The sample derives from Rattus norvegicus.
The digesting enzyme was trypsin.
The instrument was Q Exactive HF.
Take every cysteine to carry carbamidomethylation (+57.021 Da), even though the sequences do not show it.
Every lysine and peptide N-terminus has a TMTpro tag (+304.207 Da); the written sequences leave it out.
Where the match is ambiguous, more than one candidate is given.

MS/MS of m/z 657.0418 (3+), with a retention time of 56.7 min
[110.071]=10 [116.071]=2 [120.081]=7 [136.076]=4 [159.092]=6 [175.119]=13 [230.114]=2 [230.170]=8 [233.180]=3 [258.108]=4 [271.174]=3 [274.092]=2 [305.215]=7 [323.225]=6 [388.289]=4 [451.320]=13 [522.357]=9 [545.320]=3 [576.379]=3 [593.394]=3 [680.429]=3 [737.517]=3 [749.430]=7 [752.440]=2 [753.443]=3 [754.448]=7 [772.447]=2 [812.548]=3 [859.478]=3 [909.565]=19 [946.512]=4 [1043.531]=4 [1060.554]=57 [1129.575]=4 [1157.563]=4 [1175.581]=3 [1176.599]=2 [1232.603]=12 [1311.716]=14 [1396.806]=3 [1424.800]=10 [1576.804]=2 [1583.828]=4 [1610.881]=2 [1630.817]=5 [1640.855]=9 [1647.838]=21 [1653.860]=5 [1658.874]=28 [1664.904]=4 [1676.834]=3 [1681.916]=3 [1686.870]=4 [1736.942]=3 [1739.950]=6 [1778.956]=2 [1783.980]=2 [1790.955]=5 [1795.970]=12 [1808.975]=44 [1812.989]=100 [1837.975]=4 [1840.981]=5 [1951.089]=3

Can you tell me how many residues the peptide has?
The peptide has 12 residues.

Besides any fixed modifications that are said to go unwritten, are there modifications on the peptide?
Yes. To be listed: deamidation on N3.

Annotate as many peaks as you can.
175.119,y1+ +R
545.320,y4+ +WAL
772.447,y6+ +NI
859.478,y7+ +S
946.512,y8+ +S
1060.554,y9+ +N
1175.581,y10+ +N[+0.9840]
1232.603,y11+ +G
737.517,b1+ +K
909.565,b3+ +GN[+0.9840]
1311.716,b7+
1424.800,b8+ +I
1610.881,b9+ +W
1681.916,b10+ +A
271.174,y2-NH3+
1043.531,y9-NH3+
1157.563,y10-H2O+
1664.904,b10-NH3+
1396.806,a8+
159.092,Imm-W
305.215,tag ion

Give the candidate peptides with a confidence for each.
KGN[+0.9840]NSSNIWALR
Match probability: 99%

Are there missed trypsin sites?
Yes; the enzyme missed 1, after K1.